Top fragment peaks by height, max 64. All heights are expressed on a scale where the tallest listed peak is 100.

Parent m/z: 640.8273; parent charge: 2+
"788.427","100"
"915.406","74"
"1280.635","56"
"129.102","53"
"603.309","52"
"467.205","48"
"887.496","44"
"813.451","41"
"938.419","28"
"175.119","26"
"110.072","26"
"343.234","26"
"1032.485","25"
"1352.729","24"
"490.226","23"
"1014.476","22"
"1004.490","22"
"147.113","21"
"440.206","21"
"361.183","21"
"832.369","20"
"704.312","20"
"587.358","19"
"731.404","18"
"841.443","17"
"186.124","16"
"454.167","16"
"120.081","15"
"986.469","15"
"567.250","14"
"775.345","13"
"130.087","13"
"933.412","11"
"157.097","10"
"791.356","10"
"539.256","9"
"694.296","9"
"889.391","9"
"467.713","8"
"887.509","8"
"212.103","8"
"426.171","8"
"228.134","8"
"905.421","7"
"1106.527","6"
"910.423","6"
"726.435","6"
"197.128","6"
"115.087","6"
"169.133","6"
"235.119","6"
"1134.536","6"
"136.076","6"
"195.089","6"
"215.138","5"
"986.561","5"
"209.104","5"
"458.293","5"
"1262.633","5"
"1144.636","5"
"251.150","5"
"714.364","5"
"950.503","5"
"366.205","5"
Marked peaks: y1 +K at 147.113; y3 +PV at 343.234; y5 +PF at 587.358; y7 +PE at 813.451; y8 +H at 950.503; b7 at 694.296; b8 +P at 791.356; b9 +F at 938.419; b11 +PV at 1134.536; y1-H2O at 129.102; y1-NH3 at 130.087; a2 at 115.087; a9 at 910.423; H immonium at 110.072; F immonium at 120.081
Rank 1: AAMGHPEPFPVK
Confidence: firm, 99%
PTMs: none
Theoretical neutral mass: 1279.6383 Da
Share of listed intensity explained: 24%
Measured neutral mass: 1279.640 Da
Order taken from the database: A1-G4, P6-E7, P10-V11

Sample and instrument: Source species: Brachypodium distachyon. Experimental condition: material: leaf; health: healthy; extract: co-immunoprecipitation eluate, in-gel trypsin digest. Digestion: trypsin. Run on Q Exactive HF. Peaks come from MaxQuant's processed lists, in which most multiply charged fragments are given as 1+.